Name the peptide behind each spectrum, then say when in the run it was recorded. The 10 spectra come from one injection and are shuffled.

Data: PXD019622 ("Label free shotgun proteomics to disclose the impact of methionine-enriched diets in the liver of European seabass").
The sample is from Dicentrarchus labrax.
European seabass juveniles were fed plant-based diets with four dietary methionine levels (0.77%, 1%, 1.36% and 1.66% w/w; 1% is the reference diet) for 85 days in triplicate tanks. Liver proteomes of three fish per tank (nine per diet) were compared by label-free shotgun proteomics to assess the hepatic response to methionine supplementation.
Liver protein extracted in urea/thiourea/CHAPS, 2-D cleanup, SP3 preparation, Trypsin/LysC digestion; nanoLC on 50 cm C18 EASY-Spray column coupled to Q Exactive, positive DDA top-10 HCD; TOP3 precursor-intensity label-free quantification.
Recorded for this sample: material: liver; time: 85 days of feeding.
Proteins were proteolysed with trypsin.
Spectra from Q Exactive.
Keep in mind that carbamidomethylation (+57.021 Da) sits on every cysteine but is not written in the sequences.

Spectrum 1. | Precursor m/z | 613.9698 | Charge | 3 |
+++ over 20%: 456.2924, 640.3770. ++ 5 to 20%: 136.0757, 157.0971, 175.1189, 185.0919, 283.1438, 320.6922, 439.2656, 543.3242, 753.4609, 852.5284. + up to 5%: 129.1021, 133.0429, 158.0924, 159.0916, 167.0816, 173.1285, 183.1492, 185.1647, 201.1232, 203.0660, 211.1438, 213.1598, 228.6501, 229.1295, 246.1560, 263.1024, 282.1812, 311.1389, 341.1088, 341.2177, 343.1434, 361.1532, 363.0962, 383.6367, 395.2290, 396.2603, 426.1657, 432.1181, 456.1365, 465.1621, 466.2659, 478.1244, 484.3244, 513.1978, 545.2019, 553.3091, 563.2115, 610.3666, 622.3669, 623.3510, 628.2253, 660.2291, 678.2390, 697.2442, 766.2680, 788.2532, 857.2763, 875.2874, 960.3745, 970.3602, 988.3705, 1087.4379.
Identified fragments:
175.1189	y1
246.1560	y2
456.2924	y4
228.6501	y4++
543.3242	y5
640.3770	y6
320.6922	y6++
753.4609	y7
852.5284	y8
311.1389	b2
426.1657	b3
513.1978	b4
628.2253	b5
788.2532	b6
875.2874	b7
988.3705	b8
1087.4379	b9
158.0924	y1-NH3
229.1295	y2-NH3
439.2656	y4-NH3
622.3669	y6-H2O
623.3510	y6-NH3
857.2763	b7-H2O
970.3602	b8-H2O
283.1438	a2
960.3745	a8
157.0971	internal-PS-CO
167.0816	internal-PS-H2O
173.1285	internal-SL-CO
183.1492	internal-LP-CO
185.0919	internal-PS
185.1647	internal-LV-CO
201.1232	internal-SL
203.0660	internal-DS
211.1438	internal-LP
213.1598	internal-LV
263.1024	internal-FD
282.1812	internal-PLA
343.1434	internal-CSL-H2O
361.1532	internal-CSL
363.0962	internal-SDC
395.2290	internal-LPSP
465.1621	internal-FDSD
466.2659	internal-PSPLA
478.1244	internal-DSDC
133.0429	immonium C(cam)
136.0757	immonium Y
Call: YFDSDCSLVLPSPLAR
Match probability: 99%
RT (min): 120.8

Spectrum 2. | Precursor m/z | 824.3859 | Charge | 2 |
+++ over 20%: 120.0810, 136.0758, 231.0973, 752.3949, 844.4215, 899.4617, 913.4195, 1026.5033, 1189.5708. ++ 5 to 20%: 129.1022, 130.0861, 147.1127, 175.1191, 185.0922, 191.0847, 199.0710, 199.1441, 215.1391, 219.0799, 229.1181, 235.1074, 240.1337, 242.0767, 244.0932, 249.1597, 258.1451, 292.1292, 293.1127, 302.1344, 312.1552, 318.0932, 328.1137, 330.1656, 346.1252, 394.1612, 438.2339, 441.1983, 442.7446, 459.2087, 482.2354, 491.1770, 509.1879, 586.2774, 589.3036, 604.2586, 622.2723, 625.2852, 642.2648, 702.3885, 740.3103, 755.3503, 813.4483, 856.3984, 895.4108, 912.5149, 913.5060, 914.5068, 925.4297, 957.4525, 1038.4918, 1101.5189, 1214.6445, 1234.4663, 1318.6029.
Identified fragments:
175.1191	y1
482.2354	y4
642.2648	y5
755.3503	y6
856.3984	y7
913.4195	y8
1026.5033	y9
1189.5708	y10
1318.6029	y11
229.1181	b2
330.1656	b3
459.2087	b4
622.2723	b5
895.4108	y8-H2O
586.2774	y10-H2O++
312.1552	b3-H2O
441.1983	b4-H2O
604.2586	b5-H2O
328.1137	internal-DTE-H2O
346.1252	internal-DTE
394.1612	internal-TEY
509.1879	internal-DTEY
136.0758	immonium Y
Call: IDTEYIGTICGSYR
Match probability: 99%
RT (min): 87.1

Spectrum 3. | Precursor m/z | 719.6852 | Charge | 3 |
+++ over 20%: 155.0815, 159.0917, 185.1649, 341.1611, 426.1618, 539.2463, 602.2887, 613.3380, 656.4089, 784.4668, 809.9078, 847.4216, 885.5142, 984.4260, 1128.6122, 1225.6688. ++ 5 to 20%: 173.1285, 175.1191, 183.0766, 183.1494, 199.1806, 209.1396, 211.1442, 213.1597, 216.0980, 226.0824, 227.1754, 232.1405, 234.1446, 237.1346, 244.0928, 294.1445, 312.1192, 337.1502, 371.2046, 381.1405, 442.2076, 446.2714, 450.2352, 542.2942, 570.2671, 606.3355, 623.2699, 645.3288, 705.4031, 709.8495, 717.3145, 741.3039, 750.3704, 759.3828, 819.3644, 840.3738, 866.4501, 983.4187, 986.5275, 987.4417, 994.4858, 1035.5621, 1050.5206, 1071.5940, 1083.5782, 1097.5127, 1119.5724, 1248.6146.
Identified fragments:
234.1446	y2
371.2046	y3
645.3288	y10++
709.8495	y11++
759.3828	y12++
809.9078	y13++
866.4501	y14++
183.0766	b2
312.1192	b3
426.1618	b4
539.2463	b5
623.2699	b6-NH3
155.0815	a2
Call: [-17.0265]-QAENLTVEYDRLLEEHSK
Match probability: 99%
Probably co-isolated: LVPGWTQPITIGR, 2+, precursor 719.41. Ions: y1 175.1191, b2 213.1597, y2 232.1405, y4 446.2714, y6 656.4089, y7 784.4668, y8 885.5142, y9 1071.5940, y10 1128.6122, y11 1225.6688
RT (min): 101.8

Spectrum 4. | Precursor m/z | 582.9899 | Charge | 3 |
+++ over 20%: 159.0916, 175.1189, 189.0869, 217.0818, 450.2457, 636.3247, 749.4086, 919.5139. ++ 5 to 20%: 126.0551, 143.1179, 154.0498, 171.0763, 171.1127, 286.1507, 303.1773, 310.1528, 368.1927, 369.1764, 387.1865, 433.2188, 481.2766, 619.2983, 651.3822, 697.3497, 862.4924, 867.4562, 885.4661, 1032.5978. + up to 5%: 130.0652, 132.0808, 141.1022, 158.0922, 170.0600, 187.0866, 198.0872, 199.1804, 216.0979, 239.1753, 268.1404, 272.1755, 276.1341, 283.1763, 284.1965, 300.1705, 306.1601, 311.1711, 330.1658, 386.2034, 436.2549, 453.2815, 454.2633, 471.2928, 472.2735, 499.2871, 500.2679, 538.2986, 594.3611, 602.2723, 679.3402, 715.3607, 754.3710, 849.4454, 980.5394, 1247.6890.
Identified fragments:
175.1189	y1
303.1773	y2
450.2457	y3
636.3247	y4
749.4086	y5
862.4924	y6
919.5139	y7
1032.5978	y8
1247.6890	y11
217.0818	b2
330.1658	b3
387.1865	b4
500.2679	b5
715.3607	b8
885.4661	b10
158.0922	y1-NH3
286.1507	y2-NH3
433.2188	y3-NH3
619.2983	y4-NH3
310.1528	y4-NH3++
369.1764	b4-H2O
697.3497	b8-H2O
867.4562	b10-H2O
980.5394	b11-H2O
189.0869	a2
472.2735	a5
143.1179	internal-IG-CO
171.1127	internal-IG
198.0872	internal-GGT-H2O
216.0979	internal-GGT
272.1755	internal-LW-CO
276.1341	internal-FQ
284.1965	internal-IGL
300.1705	internal-LW
159.0916	immonium W
Call: SEIGLGGTLGLLWFQR
Match probability: 99%
RT (min): 145.6

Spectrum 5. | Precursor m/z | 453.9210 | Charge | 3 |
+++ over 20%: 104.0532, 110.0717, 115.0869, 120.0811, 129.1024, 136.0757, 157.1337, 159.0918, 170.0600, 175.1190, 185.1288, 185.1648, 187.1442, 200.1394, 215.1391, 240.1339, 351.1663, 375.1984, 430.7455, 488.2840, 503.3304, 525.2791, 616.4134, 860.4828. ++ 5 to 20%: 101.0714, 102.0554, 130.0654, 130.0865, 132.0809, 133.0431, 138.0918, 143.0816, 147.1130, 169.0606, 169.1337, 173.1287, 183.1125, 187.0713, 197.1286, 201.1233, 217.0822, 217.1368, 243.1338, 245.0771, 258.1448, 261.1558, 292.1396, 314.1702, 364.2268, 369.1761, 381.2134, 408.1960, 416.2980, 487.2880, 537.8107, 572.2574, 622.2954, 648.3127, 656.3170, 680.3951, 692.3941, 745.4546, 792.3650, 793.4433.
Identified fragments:
175.1190	y1
416.2980	y3
503.3304	y4
616.4134	y5
745.4546	y6
860.4828	y7
430.7455	y7++
487.2880	y8++
537.8107	y9++
187.0713	b2
200.1394	y3-NH3++
364.2268	y6-H2O++
169.0606	b2-H2O
369.1761	b4-H2O
102.0554	a1
258.1448	a3
Call: EGVTIDELSLKR
Match probability: 99%
RT (min): 65.9

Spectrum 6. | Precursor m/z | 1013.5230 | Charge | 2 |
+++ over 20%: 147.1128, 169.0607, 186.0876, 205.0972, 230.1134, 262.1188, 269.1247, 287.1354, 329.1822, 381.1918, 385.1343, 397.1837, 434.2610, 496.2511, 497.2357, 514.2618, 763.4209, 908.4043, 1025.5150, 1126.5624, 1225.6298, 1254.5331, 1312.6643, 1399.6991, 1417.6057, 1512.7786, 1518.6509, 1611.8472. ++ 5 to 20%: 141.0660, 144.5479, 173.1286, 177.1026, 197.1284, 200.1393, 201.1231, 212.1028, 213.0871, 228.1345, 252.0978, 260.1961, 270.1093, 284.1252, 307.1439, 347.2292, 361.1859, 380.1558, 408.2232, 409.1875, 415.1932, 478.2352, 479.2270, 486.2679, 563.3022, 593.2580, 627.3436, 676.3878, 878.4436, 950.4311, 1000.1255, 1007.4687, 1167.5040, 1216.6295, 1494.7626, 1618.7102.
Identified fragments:
147.1128	y1
260.1961	y2
347.2292	y3
434.2610	y4
563.3022	y5
676.3878	y6
763.4209	y7
878.4436	y8
1025.5150	y9
1126.5624	y10
1225.6298	y11
1312.6643	y12
1399.6991	y13
1512.7786	y14
1611.8472	y15
186.0876	b2
287.1354	b3
415.1932	b4
514.2618	b5
627.3436	b6
1494.7626	y14-H2O
169.0607	b2-NH3
269.1247	b3-H2O
270.1093	b3-NH3
397.1837	b4-H2O
496.2511	b5-H2O
497.2357	b5-NH3
486.2679	a5
173.1286	internal-LS-CO
200.1393	internal-QV-CO
201.1231	internal-LS
212.1028	internal-QT-H2O
228.1345	internal-QV
230.1134	internal-QT
329.1822	internal-TQV
Call: GQTQVLSSVTFDSLESSIK
Match probability: 99%
RT (min): 119.0

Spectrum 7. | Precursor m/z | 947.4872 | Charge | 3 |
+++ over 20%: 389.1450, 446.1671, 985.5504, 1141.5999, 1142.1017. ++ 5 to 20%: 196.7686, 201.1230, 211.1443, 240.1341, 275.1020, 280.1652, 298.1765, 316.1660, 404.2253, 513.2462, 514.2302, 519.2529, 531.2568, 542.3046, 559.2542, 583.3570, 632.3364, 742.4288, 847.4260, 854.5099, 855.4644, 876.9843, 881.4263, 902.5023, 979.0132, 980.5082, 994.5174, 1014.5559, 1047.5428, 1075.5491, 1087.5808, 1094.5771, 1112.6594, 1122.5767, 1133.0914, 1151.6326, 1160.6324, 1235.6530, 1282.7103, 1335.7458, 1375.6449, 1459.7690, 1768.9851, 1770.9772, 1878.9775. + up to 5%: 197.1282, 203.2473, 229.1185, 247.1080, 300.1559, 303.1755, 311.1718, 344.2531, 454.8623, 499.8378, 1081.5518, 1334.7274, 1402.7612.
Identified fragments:
303.1755	y2
404.2253	y3
519.2529	y4
632.3364	y5
847.4260	y7
1047.5428	y9
1160.6324	y10
979.0132	y17++
1141.5999	y20++
275.1020	b2
389.1450	b3
446.1671	b4
559.2542	b5
1133.0914	y20-NH3++
247.1080	a2
531.2568	a5
201.1230	internal-VT
211.1443	internal-IP
229.1185	internal-LD
1142.1017	y20++ iso1
Call: [-17.0265]-QYNGIPLDGRPMNIQLVTSQIDTQR
Match probability: 99%
RT (min): 133.9

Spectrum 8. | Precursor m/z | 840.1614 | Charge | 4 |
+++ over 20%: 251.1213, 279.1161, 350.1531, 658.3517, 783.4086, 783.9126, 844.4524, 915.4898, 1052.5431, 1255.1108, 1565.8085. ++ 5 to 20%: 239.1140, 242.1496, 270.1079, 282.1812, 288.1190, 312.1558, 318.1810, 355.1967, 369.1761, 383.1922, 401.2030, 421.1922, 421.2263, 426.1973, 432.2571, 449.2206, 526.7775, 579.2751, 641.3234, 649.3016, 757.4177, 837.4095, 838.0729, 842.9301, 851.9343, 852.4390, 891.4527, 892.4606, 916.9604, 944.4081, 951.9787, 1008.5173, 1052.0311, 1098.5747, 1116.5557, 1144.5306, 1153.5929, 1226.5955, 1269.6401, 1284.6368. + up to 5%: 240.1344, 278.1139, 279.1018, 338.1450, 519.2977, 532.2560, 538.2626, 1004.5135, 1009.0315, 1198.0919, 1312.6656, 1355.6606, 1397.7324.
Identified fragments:
432.2571	y3
658.3517	y5
757.4177	y6
844.4524	y7
915.4898	y8
1052.5431	y9
526.7775	y9++
1153.5929	y10
1284.6368	y11
1397.7324	y12
1565.8085	y14
783.4086	y14++
851.9343	y15++
951.9787	y17++
1008.5173	y18++
1052.0311	y19++
1116.5557	y20++
1198.0919	y21++
1226.5955	y22++
1255.1108	y23++
279.1161	b2
350.1531	b3
449.2206	b4
649.3016	b6
641.3234	y5-NH3
842.9301	y15-H2O++
1144.5306	b22-H2O++
251.1213	a2
421.2263	a4
239.1140	internal-TH
242.1496	internal-AVA
270.1079	internal-AES-H2O
278.1139	internal-GGY
282.1812	internal-PAI
288.1190	internal-AES
318.1810	internal-FAV
338.1450	internal-AEH
355.1967	internal-PEK
401.2030	internal-AESL
783.9126	y14++ iso1
852.4390	y15++ iso1
Call: MFAVAESLGGYESLAEHPAIMTHASVPEKER
Match probability: 99%
RT (min): 101.6

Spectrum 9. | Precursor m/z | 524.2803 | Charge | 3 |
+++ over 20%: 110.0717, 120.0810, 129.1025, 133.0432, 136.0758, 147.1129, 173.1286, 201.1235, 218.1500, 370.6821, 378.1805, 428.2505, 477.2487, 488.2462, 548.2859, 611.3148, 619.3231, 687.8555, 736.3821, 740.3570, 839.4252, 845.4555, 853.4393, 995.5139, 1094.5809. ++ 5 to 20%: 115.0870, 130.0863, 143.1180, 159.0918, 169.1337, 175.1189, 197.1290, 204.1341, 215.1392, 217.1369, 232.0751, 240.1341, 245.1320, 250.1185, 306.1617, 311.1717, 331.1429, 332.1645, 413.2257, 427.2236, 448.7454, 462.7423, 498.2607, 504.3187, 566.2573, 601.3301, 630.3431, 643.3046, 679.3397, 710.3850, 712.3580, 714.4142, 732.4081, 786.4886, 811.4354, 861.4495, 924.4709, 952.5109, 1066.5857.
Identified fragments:
147.1129	y1
218.1500	y2
378.1805	y3
477.2487	y4
548.2859	y5
619.3231	y6
732.4081	y7
861.4495	y8
630.3431	y11++
687.8555	y12++
736.3821	y13++
197.1290	b2
710.3850	b6
839.4252	b7
952.5109	b8
1094.5809	b10
129.1025	y1-H2O
130.0863	y1-NH3
201.1235	y2-NH3
679.3397	y12-NH3++
169.1337	a2
811.4354	a7
1066.5857	a10
232.0751	internal-CA
331.1429	internal-AVC
611.3148	internal-PDRLE
740.3570	internal-PDRLEE
133.0432	immonium C(cam)
Call: VPDRLEELAAVCAK
Match probability: 99%
RT (min): 68.3

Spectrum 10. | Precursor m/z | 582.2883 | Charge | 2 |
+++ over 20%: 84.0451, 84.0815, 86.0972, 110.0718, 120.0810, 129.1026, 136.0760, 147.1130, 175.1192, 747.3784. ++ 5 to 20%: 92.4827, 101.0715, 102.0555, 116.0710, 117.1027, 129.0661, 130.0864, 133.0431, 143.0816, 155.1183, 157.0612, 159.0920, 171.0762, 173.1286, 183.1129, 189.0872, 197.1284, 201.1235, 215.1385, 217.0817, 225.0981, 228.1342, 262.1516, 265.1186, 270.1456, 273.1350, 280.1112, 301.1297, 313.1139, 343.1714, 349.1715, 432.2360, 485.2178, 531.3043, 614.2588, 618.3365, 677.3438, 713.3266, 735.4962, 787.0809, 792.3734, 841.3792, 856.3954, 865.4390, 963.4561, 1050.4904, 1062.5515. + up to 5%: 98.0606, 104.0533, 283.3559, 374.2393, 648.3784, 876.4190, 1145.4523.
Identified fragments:
175.1192	y1
432.2360	y3
531.3043	y4
618.3365	y5
747.3784	y6
876.4190	y7
963.4561	y8
1050.4904	y9
201.1235	b2
183.1129	b2-H2O
270.1456	b3-H2O
173.1286	a2
84.0451	immonium E-H2O
86.0972	immonium L/I
102.0555	immonium E
159.0920	immonium W
Call: LSSEESVAWR
Match probability: 99%
RT (min): 48.6